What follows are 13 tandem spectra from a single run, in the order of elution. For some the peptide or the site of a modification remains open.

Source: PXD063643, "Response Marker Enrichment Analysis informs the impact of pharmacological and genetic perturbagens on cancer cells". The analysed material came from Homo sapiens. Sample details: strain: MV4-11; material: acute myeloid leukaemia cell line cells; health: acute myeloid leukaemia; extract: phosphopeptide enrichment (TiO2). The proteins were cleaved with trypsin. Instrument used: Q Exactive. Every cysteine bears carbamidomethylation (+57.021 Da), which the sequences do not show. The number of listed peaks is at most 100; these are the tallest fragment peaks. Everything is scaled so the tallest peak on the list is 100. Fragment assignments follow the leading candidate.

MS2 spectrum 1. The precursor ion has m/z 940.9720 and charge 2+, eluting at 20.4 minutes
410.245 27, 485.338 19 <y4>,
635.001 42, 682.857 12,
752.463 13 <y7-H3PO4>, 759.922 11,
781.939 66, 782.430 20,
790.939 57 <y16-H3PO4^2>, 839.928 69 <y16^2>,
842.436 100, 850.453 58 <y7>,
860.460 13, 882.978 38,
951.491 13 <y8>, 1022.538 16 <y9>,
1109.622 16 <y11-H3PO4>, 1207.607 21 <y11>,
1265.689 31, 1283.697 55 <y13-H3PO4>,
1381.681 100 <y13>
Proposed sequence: TTPTVSSGQATPTS(ph)PIKK - 85%; TTPTVSSGQATPT(ph)SPIKK - 5%
Chemical formula: C77H134N21O31P
Calculated mass: 1879.9292 Da
From protein: Protein phosphatase 1 regulatory subunit 12A (PPP1R12A, O14974)
Protein positions: 396-413
Protein's organism: Homo sapiens

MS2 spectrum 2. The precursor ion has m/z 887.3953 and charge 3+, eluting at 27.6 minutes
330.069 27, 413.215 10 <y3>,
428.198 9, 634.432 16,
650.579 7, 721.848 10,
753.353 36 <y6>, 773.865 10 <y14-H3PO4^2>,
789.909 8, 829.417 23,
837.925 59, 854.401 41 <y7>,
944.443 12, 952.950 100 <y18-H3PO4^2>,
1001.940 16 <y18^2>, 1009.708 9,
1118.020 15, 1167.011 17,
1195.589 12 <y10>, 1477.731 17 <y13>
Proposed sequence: SIQGGSQPGGFS(ph)PGQNQVTPQDHEK - 90%
Chemical formula: C108H167N34O43P
Calculated mass: 2659.1664 Da
From protein: Cleavage stimulation factor subunit 2 (CSTF2, P33240)
Protein positions: 513-537
Protein's organism: Homo sapiens

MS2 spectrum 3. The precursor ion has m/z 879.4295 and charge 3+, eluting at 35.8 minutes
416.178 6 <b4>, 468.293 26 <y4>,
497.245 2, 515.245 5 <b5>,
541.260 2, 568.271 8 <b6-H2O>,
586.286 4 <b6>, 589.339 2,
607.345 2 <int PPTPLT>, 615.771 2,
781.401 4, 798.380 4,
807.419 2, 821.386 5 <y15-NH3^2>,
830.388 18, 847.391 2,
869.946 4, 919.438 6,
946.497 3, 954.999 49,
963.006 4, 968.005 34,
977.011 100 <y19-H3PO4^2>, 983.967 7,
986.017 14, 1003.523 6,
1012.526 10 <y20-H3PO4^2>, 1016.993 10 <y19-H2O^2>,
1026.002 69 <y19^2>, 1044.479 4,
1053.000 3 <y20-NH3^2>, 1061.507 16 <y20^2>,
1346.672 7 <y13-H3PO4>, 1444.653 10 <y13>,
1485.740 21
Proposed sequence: GTQEVAPPTPLTPTSHTANTS(ph)PRPV - 50%; something else - 50%

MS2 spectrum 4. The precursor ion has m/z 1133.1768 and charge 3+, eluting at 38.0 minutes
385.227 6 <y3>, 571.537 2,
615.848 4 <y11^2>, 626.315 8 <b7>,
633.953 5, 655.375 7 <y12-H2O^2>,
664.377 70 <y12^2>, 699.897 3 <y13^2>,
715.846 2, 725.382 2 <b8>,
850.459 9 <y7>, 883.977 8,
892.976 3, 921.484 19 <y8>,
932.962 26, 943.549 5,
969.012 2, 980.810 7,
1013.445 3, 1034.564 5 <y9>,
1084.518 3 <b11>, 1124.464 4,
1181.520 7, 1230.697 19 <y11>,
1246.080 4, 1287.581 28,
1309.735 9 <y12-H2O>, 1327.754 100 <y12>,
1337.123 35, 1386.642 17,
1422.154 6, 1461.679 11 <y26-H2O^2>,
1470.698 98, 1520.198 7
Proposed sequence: GTEAPAVVTEEEDDDEET(ph)APPVIAPRPDHTK isolated at M+2 - 80%; GTEAPAVVT(ph)EEEDDDEETAPPVIAPRPDHTK isolated at M+2 - 10%
From protein: Serine/threonine-protein kinase PAK 2 (PAK2, Q13177)
Protein positions: 161-191
Protein's organism: Homo sapiens

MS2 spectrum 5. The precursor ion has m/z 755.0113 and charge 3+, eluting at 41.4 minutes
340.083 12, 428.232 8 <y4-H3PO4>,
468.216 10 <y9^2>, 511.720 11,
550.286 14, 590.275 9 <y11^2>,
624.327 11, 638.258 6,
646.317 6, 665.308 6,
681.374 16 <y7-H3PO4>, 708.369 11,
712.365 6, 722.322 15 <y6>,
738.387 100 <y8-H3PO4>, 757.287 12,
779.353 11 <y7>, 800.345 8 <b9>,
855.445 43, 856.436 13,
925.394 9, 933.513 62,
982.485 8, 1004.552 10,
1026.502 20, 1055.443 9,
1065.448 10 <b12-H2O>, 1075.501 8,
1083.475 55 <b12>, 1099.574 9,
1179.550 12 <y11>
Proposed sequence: ASPAPSDSSPGEPFVGGPVSS(ph)PR isolated at M+1 - 65%; ASPAPSDSSPGEPFVGGPVS(ph)SPR isolated at M+1 - 20%
From protein: PH domain leucine-rich repeat-containing protein phosphatase 1 (PHLPP1, O60346)
Protein positions: 316-338
Protein's organism: Homo sapiens

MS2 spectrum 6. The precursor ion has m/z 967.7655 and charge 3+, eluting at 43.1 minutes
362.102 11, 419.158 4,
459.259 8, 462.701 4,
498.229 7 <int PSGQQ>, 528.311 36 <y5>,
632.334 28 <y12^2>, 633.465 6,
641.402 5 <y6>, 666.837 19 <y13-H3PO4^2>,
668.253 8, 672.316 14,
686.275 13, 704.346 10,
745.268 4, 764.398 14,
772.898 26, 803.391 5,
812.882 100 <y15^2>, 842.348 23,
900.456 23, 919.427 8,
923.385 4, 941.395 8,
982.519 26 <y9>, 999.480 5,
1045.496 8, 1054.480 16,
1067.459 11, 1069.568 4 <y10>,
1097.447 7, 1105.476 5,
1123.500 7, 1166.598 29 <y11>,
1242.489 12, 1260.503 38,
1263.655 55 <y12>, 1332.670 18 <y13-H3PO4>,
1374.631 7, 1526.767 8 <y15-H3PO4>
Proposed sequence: M(ox)AESPCSPSGQQPPS(ph)PPSPDELPANVK isolated at M+1 - 65%; M(ox)AES(ph)PCSPSGQQPPSPPSPDELPANVK isolated at M+1 - 10%; M(ox)AESPCS(ph)PSGQQPPSPPSPDELPANVK isolated at M+1 - 5%; something else - 20%

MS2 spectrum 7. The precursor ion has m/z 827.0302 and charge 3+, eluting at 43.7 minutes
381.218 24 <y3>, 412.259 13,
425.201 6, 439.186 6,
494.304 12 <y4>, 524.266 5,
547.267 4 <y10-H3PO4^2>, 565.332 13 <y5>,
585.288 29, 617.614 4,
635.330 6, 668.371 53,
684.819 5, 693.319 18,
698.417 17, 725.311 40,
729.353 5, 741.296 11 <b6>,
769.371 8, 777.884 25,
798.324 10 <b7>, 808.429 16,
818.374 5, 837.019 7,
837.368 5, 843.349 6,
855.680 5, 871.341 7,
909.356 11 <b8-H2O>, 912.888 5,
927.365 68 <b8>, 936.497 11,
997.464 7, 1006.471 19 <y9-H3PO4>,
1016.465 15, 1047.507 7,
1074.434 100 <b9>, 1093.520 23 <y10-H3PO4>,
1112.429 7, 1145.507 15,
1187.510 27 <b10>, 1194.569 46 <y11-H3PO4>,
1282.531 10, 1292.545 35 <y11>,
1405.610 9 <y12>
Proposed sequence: MHETNQGEFITSDS(ph)QEALFSK - 80%; MHETNQGEFITS(ph)DSQEALFSK - 10%
From protein: Deubiquitinase MYSM1 (MYSM1, Q5VVJ2)
Protein positions: 254-274
Protein's organism: Homo sapiens

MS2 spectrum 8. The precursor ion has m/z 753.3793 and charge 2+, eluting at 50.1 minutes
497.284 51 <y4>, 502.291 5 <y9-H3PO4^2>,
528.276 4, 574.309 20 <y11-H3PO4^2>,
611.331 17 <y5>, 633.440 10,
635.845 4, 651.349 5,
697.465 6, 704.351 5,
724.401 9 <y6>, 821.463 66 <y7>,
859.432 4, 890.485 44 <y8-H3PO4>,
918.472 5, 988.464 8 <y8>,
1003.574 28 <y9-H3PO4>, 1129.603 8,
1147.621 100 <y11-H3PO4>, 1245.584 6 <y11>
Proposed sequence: FIGSIS(ph)PLNPQPR - 99%
Chemical formula: C65H105N18O21P
Calculated mass: 1504.7439 Da
From protein: Microtubule organization protein AKNA (AKNA, Q7Z591)
Protein positions: 311-323
Protein's organism: Homo sapiens

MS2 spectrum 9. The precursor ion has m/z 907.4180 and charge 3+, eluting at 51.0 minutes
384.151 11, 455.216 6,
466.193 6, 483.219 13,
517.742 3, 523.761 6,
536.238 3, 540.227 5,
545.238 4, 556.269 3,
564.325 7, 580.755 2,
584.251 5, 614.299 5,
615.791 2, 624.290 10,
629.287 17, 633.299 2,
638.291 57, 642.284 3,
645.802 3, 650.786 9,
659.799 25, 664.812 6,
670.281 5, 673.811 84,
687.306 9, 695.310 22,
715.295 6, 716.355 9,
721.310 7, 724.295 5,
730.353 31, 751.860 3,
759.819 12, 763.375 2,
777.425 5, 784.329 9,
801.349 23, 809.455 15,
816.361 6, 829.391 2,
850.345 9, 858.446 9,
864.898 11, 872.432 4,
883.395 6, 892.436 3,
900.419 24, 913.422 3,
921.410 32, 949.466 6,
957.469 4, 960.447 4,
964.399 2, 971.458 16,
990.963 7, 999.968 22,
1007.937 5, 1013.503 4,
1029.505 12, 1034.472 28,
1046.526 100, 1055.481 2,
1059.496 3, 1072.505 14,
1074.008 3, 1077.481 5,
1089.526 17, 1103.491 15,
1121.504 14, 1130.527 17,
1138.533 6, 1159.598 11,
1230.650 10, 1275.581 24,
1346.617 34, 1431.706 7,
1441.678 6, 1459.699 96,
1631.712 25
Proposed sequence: unidentified

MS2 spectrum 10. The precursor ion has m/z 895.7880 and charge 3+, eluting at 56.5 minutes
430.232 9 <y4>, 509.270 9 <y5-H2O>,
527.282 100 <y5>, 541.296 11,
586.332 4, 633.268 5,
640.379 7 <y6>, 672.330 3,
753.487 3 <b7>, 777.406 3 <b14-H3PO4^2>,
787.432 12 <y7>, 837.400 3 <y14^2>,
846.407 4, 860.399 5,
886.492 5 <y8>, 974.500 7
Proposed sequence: VKGEILLEEEKS(ph)TDFVFIPPEGK isolated at M+1 - 65%; VKGEILLEEEKST(ph)DFVFIPPEGK isolated at M+1 - 25%
From protein: Telomere-associated protein RIF1 (RIF1, Q5UIP0)
Protein positions: 1035-1057
Protein's organism: Homo sapiens

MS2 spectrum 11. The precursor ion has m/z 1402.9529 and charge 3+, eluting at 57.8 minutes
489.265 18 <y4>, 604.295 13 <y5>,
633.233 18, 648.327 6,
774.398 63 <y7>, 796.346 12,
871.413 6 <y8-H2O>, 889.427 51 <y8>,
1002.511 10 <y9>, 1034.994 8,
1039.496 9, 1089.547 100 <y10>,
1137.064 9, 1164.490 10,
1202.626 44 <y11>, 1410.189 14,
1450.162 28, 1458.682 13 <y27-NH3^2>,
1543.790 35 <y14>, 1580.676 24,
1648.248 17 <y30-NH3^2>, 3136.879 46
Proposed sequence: NS(ph)IQNQESYEDGPCTITSNKNSDNNLLSLDGLDNEVK isolated at M+1 - 15%; NS(ph)IQNQESYEDGPCTITSNKN(deam)SDNNLLSLDGLDNEVK - 10%; NS(ph)IQNQESYEDGPCTITSN(deam)KNSDNNLLSLDGLDNEVK - 10%; NSIQNQESYEDGPCTITS(ph)NKNSDNNLLSLDGLDNEVK isolated at M+1 - 10%; something else - 55%

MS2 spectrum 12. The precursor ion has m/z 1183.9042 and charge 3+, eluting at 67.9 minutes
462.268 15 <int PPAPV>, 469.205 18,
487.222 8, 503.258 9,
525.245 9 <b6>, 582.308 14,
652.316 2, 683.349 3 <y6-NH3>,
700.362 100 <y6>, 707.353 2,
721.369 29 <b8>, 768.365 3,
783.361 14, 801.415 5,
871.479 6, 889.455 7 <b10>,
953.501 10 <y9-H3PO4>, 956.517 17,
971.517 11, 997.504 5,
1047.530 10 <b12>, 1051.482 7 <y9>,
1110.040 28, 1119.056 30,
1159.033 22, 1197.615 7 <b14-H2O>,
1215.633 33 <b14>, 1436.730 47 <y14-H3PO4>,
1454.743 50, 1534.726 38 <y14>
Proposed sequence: GAMPPAPVPAGTPAPPGPATM(ox)MPDGTLGLT(ph)PPTTER isolated at M+2 - 45%; GAMPPAPVPAGTPAPPGPATM(ox)MPDGT(ph)LGLTPPTTER isolated at M+2 - 15%; something else - 40%

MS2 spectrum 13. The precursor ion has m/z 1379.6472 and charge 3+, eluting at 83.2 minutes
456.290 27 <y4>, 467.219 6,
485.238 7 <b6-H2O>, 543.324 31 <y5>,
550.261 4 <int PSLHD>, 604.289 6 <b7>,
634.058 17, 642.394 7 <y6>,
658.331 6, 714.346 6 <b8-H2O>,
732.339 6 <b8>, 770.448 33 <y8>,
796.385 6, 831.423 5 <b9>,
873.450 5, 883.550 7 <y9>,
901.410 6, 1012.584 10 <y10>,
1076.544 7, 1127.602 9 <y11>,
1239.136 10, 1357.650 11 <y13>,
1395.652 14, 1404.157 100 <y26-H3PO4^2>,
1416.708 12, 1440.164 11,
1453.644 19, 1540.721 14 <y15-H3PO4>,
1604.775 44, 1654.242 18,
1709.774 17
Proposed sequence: AGSSSLTQVTDLAPSLHDLDNIFDNS(ph)DDDELGAVSPALR isolated at M+1 - 80%; AGSSSLTQVTDLAPS(ph)LHDLDNIFDNSDDDELGAVSPALR isolated at M+1 - 10%
From protein: Mediator of RNA polymerase II transcription subunit 13-like (MED13L, Q71F56)
Protein positions: 792-830
Protein's organism: Homo sapiens